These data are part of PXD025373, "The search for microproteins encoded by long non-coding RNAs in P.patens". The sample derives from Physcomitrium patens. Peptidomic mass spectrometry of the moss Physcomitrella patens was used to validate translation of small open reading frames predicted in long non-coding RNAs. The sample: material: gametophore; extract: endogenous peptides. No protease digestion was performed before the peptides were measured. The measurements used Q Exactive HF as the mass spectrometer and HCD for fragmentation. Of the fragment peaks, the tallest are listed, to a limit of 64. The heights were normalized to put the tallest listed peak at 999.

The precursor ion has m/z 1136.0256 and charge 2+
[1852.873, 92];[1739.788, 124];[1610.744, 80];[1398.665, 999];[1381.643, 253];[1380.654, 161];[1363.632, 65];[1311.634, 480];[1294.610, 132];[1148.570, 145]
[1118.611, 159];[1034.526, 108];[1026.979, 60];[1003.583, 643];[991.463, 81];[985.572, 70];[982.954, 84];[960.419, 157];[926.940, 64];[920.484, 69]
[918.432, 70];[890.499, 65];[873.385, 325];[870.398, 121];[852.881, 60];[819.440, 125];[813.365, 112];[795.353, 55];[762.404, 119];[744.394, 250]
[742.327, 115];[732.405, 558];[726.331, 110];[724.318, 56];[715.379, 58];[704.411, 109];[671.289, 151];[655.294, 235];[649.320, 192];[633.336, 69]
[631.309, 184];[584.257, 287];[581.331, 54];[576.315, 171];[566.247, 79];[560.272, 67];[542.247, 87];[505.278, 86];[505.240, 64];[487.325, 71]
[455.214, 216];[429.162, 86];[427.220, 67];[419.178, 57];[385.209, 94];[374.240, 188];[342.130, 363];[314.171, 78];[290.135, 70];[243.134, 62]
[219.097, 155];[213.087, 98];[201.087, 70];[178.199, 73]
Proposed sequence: KVNYAGVSTNNYSPDELEAAE [confident, 99%]
Modifications: none
Monoisotopic mass: 2270.0339 Da
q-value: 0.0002
What each peak is: 1398.665 (b13), 732.405 (b7), 1311.634 (b12), 342.130 (int(PDE)), 873.385 (y8), 584.257 (int(PDELE)), 1381.643 (b13-NH3), 655.294 (int(PDELEA)), 455.214 (int(PDEL)), 576.315 (b5), 1380.654 (b13-H2O), 960.419 (y9), 219.097 (y2), 1148.570 (b11), 1294.610 (b12-NH3), 819.440 (b8), 1739.788 (b16), 870.398 (b16 2+), 704.411 (a7), 1034.526 (b10), 213.087 (int(PD)), 385.209 (int(LEAA)), 1852.873 (b17), 429.162 (int(SPDE)), 505.278 (b4), 982.954 (b18-NH3 2+), 991.463 (b18 2+), 1610.744 (b15), 314.171 (int(LEA)), 290.135 (y3), 201.087 (y2-H2O), 918.432 (b17-NH3 2+), 633.336 (b6), 920.484 (b9), 926.940 (b17 2+), 243.134 (int(EL)), 1026.979 (b19 2+), 715.379 (b7-NH3), 419.178 (y4)